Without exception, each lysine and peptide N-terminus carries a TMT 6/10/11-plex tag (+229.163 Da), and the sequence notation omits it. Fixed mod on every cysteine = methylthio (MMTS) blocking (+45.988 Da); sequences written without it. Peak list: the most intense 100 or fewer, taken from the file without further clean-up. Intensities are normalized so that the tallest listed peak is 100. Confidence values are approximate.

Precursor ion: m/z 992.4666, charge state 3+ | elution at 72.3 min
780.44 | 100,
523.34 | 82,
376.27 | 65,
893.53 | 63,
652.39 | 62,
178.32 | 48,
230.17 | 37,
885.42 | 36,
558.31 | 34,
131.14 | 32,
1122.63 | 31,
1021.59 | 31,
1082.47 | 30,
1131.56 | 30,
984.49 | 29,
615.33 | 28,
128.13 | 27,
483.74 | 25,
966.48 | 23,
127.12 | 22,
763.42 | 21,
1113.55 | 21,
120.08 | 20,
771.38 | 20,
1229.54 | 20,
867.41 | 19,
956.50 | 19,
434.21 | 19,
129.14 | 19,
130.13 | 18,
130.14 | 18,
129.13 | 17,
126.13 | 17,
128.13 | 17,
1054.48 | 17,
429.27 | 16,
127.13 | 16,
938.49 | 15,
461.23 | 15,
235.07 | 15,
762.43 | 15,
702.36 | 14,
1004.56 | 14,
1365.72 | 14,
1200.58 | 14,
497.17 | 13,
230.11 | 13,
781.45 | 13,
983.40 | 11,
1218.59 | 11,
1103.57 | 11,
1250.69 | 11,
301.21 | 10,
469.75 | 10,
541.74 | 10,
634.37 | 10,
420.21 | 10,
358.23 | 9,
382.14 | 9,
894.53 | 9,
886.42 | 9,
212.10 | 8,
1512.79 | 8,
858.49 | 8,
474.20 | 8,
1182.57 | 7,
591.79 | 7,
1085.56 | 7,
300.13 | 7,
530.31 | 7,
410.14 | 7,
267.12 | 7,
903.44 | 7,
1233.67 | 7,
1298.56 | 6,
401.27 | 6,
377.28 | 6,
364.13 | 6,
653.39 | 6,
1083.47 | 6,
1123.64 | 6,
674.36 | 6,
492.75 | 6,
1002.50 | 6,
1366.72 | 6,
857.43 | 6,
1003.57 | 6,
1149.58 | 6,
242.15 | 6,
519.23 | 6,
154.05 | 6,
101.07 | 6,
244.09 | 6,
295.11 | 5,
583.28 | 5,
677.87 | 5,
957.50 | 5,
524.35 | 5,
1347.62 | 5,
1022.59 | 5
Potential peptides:
  AGAEGSS[Phospho]NVFSM[Oxidation]FDQTQIQEFK	0.95
Modified residues: phosphorylation on S7 and oxidation on M12; Formula: C121[13C]8H198N29[15N]2O45PS; Calculated monoisotopic mass: 2974.3826 Da; Share of listed intensity explained: 78%; Measured neutral mass: 2974.378 Da; Residues the ladder does not order: S7-N8, S11-M12
Peak assignments: y1+ at 376.27 | y2+ at 523.34 | y3+ at 652.39 | y4+ at 780.44 | y5+ at 893.53 | y6+ at 1021.59 | y7+ at 1122.63 | y8+ at 1250.69 | y9+ at 1365.72 | y10+ at 1512.79 | b1+ at 301.21 | b2+ at 358.23 | b3+ at 429.27 | b4+ at 558.31 | b5+ at 615.33 | b6+ at 702.36 | b8+ at 983.40 | b9+ at 1082.47 | b10+ at 1229.54 | y3-H2O+ at 634.37 | y4-H2O+ at 762.43 | y4-NH3+ at 763.42 | y6-H2O+ at 1003.57 | y6-NH3+ at 1004.56 | y8-NH3+ at 1233.67 | y9-H2O++ at 674.36 | b7-H3PO4+ at 771.38 | b8-H3PO4+ at 885.42 | b9-H3PO4+ at 984.49 | b10-H3PO4+ at 1131.56 | b11-H3PO4+ at 1218.59 | b11-H2O+ at 1298.56 | a3+ at 401.27 | a4+ at 530.31 | a9+ at 1054.48 | internal QT-H2O at 212.10 | internal QT at 230.11 | internal SM[Oxidation] at 235.07 | internal QI at 242.15 | internal DQ at 244.09 | internal M[Oxidation]F-CO at 267.12 | internal M[Oxidation]F at 295.11 | internal FSM[Oxidation]-H2O at 364.13 | internal FSM[Oxidation] at 382.14 | internal M[Oxidation]FD at 410.14 | internal SM[Oxidation]FD at 497.17 | imm Q at 101.07 | imm F at 120.08 | tag ion at 230.17 | tag reporter at 126.13 | tag reporter at 127.12 | tag reporter at 127.13 | tag reporter at 128.13 | tag reporter at 128.13 | tag reporter at 129.13 | tag reporter at 129.14 | tag reporter at 130.13 | tag reporter at 130.14 | tag reporter at 131.14 | y1+ isotope at 377.28 | y2+ isotope at 524.35 | y3+ isotope at 653.39 | y4+ isotope at 781.45 | b8-H3PO4+ isotope at 886.42 | y5+ isotope at 894.53 | y6+ isotope at 1022.59 | b9+ isotope at 1083.47 | y7+ isotope at 1123.64 | y9+ isotope at 1366.72

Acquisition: The sample was obtained from Mus musculus. Digestion protease: trypsin. Data were collected on Orbitrap Fusion Lumos.